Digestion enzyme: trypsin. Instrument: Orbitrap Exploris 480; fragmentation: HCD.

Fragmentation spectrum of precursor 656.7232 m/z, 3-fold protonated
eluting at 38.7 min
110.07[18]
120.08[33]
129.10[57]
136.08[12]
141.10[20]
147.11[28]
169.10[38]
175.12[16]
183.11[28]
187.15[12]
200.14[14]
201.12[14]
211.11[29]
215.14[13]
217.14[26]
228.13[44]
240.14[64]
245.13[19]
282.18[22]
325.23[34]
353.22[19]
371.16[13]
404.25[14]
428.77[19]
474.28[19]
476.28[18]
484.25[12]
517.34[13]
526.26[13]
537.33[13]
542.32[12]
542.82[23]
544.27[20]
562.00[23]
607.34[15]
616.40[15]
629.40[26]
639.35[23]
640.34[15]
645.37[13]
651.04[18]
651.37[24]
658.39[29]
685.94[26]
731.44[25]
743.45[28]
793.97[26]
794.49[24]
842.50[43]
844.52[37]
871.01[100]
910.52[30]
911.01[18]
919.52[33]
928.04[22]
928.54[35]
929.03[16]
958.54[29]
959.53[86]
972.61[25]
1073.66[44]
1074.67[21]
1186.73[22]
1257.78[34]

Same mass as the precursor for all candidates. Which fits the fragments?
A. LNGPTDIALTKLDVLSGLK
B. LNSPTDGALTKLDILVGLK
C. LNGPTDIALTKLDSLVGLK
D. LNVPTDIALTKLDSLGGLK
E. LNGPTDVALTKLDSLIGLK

A. Totals of matched b and y ions: 19 for A, 4 for B, 17 for C, 5 for D and 8 for E.

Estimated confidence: high
Marked peaks: y1 147.11, y4 404.25, y5 517.34, y6 616.40, y7 731.44, y8 844.52, y9 972.61, y10 1073.66, y10(2+) 537.33, y11 1186.73, y12 1257.78, y12(2+) 629.40, y13(2+) 685.94, y14(2+) 743.45, y15(2+) 793.97, y16(2+) 842.50, y16(3+) 562.00, y17(2+) 871.01, y18(2+) 928.04, b2 228.13, y1-18 129.10, y18-17(2+) 919.52, b2-17 211.11, a2 200.14, prec-17(3+) 651.04, int LS-18 183.11, int LT-28 187.15, int LS 201.12, int LT 215.14, int GPTD 371.16, y18(2+)+i 928.54